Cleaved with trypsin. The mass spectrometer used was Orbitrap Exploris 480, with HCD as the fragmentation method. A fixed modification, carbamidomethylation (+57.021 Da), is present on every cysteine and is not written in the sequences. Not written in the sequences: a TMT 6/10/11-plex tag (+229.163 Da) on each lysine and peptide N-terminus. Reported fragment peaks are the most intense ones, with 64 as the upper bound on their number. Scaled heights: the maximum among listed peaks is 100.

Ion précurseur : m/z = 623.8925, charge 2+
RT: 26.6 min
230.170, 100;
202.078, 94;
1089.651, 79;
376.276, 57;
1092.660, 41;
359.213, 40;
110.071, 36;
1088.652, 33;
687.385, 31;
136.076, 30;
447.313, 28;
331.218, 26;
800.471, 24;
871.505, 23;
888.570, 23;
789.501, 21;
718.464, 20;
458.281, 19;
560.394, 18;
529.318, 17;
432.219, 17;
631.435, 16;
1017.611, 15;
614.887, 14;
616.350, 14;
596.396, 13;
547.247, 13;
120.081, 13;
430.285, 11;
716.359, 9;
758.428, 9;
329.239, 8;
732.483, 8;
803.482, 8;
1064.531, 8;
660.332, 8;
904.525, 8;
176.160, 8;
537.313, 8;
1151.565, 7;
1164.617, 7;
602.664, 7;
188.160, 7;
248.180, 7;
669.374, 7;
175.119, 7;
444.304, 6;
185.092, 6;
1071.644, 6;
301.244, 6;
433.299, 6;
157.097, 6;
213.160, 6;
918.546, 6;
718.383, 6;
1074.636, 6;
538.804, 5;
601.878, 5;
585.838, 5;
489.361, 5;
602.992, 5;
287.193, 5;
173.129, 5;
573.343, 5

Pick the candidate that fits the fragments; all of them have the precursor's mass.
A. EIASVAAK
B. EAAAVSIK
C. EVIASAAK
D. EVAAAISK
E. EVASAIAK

E = EVASAIAK. Ion types: b and y; matched: 6 for A, 6 for B, 8 for C, 8 for D and 14 for E.

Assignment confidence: 99%
Peak identities: 230.17 -> tag ion, 331.22 -> a1, 359.21 -> b1, 376.28 -> y1, 430.29 -> a2, 447.31 -> y2, 458.28 -> b2, 529.32 -> b3, 560.39 -> y3, 614.89 -> prec-H2O^2+, 616.35 -> b4, 631.44 -> y4, 669.37 -> b5-H2O, 687.39 -> b5, 718.46 -> y5, 789.50 -> y6, 800.47 -> b6, 871.51 -> b7, 888.57 -> y7